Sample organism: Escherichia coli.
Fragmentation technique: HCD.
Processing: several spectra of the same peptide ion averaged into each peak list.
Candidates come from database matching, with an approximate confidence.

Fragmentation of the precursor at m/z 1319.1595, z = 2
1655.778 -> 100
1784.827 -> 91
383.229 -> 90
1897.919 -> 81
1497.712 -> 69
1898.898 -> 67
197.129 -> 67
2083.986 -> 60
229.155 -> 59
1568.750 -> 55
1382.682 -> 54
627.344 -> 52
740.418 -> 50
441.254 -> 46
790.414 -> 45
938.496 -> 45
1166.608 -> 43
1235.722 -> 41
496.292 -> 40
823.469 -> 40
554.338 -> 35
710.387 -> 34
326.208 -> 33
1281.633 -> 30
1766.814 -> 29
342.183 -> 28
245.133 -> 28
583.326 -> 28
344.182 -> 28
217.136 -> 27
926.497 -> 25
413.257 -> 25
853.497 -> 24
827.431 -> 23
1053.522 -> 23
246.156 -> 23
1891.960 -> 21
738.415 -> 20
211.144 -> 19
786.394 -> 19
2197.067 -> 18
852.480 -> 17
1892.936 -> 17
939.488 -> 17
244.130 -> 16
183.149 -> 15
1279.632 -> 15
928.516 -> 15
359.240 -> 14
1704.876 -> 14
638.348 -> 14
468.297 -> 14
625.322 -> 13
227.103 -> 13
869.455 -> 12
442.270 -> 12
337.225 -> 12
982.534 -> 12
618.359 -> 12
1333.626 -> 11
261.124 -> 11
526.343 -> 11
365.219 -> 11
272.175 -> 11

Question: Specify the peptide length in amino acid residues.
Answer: Length: 23 residues.

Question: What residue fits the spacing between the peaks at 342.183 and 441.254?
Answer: Delta = 99.071; match: valine (V) (residue mass 99.068).

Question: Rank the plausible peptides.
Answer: MLPVLWLESADTDLDDITSYIAR
Chance of being right: 99%

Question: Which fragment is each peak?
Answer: 183.149 int LP-28, 197.129 int PV, 211.144 int LP, 217.136 a2, 245.133 b2, 246.156 y2, 342.183 b3, 359.240 y3, 413.257 a4, 441.254 b4, 496.292 int PVLW, 526.343 a5, 554.338 b5, 710.387 y6, 738.415 int PVLWLE, 740.418 b6, 823.469 y7, 853.497 b7, 938.496 y8, 939.488 y8 iso1, 1053.522 y9, 1166.608 y10, 1281.633 y11, 1382.682 y12, 1497.712 y13, 1568.750 y14, 1655.778 y15, 1766.814 y16-18, 1784.827 y16, 1897.919 y17, 1898.898 y17 iso1, 2083.986 y18, 2197.067 y19

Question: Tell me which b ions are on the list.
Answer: b2, b3, b4, b5, b6 and b7.

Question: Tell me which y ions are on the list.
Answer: y2, y3, y6, y7, y8, y9, y10, y11, y12, y13, y14, y15, y16, y17, y18 and y19.

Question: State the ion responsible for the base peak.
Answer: The ion at m/z 1655.778 is y15, corresponding to the last 15 residues (SADTDLDDITSYIAR), charge 1+.